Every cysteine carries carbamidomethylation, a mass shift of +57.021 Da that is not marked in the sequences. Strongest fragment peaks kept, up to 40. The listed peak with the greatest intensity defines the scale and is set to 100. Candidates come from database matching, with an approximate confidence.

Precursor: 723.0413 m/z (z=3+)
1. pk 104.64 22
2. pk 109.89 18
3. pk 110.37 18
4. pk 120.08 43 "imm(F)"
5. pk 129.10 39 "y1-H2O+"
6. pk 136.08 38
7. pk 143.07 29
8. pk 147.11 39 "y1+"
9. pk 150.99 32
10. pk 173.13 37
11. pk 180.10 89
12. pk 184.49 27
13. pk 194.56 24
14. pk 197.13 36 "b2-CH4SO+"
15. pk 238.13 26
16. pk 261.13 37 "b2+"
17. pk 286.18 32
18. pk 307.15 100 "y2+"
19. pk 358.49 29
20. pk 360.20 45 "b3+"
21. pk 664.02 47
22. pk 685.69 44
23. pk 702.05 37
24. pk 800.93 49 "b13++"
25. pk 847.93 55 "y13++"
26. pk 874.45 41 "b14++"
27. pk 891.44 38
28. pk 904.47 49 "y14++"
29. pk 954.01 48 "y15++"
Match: IM(+15.99)VIKDIEREDIEFICK (0.90)
Mods: oxidation on M2; Calculated monoisotopic mass: 2166.1065 Da; Matched intensity: 50%; Protein's organism: Homo sapiens; Precursor neutral mass: 2166.102 Da; Residues the ladder does not order: I1-M2, K5-E13

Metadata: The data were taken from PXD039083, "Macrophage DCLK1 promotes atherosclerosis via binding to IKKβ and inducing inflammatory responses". The sample analysed here came from Homo sapiens. The sample: strain: HEK293T; material: cell lysate immunoprecipitate; genotype: Flag-DCLK1 overexpression; extract: co-immunoprecipitation. Protein cleavage by trypsin. The instrument in this experiment was Q Exactive Plus; ions were fragmented by HCD.